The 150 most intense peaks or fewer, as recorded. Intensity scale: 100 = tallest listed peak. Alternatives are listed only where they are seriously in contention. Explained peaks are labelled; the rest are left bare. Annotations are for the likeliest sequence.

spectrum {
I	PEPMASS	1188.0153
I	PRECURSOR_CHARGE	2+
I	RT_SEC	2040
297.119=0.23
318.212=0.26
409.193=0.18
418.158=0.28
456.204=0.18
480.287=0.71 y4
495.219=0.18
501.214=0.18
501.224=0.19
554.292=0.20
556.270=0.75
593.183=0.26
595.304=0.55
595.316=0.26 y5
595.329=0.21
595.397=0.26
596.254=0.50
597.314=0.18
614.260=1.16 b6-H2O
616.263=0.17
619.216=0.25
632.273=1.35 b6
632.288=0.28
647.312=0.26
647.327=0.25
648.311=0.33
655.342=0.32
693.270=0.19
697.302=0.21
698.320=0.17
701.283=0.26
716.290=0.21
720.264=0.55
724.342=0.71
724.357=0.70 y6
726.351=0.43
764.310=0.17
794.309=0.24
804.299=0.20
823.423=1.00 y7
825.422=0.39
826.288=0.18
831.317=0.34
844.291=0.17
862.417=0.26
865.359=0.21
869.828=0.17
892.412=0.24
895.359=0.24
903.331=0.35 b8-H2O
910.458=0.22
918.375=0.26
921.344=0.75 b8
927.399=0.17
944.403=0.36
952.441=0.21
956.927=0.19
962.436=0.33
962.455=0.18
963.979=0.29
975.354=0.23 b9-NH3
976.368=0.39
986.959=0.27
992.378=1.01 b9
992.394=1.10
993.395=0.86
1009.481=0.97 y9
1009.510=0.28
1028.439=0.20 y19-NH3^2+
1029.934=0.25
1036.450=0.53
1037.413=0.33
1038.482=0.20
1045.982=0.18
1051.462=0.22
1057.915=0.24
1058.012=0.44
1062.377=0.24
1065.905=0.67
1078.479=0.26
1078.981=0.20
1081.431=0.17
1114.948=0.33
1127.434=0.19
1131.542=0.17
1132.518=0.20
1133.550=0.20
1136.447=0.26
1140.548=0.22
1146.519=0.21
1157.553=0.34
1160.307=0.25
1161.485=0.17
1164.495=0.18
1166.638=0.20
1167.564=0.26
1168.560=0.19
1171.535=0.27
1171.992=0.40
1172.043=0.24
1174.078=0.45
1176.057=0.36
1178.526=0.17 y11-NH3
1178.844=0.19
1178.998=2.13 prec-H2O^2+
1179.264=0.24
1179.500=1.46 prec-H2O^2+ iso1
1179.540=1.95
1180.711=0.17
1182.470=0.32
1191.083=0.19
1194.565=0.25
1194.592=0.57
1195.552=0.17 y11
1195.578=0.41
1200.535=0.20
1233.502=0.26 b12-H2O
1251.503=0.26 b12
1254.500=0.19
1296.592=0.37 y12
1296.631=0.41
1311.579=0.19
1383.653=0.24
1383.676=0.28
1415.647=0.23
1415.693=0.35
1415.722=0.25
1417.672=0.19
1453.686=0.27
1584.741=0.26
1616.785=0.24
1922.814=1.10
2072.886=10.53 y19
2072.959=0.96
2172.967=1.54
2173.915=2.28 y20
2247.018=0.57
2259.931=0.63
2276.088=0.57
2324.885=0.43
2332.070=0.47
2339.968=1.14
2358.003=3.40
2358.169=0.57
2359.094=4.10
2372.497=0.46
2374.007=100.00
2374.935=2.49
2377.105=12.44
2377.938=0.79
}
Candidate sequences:
1) NSTPTMC[+57.0215]EASTAN[+0.9840]GEVEDYAVK [low]
Measured neutral mass: 2374.016 Da

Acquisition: The sample analysed here came from Chryseobacterium nematophagum. Sample conditions: material: culture supernatant (secreted proteins); genotype: wild type; time: overnight culture; extract: TCA precipitation. Cleavage enzyme: trypsin. The peptides were measured on timsTOF HT.